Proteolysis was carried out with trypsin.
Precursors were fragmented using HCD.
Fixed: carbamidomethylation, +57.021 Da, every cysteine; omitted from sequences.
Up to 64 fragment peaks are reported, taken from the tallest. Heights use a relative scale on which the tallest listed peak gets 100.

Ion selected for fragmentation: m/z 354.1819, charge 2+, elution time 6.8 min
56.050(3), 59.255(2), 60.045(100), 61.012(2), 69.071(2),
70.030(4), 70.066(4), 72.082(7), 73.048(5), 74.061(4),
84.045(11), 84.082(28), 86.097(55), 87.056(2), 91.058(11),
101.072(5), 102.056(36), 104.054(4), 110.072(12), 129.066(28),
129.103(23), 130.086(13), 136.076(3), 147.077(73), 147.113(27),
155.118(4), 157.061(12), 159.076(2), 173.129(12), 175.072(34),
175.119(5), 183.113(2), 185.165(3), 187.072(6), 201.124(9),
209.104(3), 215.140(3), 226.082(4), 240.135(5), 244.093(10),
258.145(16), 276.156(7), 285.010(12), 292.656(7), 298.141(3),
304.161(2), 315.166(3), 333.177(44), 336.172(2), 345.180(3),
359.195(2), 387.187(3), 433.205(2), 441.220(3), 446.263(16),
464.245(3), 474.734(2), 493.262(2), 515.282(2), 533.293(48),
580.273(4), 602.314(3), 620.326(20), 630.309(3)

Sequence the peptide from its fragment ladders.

The 2+ precursor at m/z 354.1819 corresponds to a neutral mass of 706.349 Da.

y-ion series, C-terminus onward, starting at 19.018 (water plus a proton):
y1 147.113: +128.095 = K
y2 276.156: +129.043 = E
y3 333.177: +57.021 = G
y4 446.263: +113.086 = L/I
y5 533.293: +87.030 = S
y6 620.326: +87.033 = S
Between the last y ion and the whole peptide (MH+): 87.03 = S

SSSLGEK, calculated mass 706.350 Da, is the peptide that was matched. Telling L from I takes more than these masses.

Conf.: 0.99
Fragment annotation: 60.045 is a1, 147.077 is a2, 86.097 is immonium L/I, 533.293 is y5, 333.177 is y3, 102.056 is immonium E, 175.072 is b2, 84.082 is immonium K-NH3, 147.113 is y1, 129.103 is y1-H2O, 620.326 is y6, 258.145 is y2-H2O, 446.263 is y4, 130.086 is y1-NH3, 157.061 is b2-H2O, 173.129 is int SL-CO, 84.045 is immonium E-H2O, 244.093 is b3-H2O, 201.124 is int SL, 276.156 is y2, 187.072 is int GE, 315.166 is y3-H2O, 602.314 is y6-H2O, 345.180 is precursor-H2O++, 387.187 is int SLGE, 159.076 is int GE-CO, 183.113 is int SL-H2O, 515.282 is y5-H2O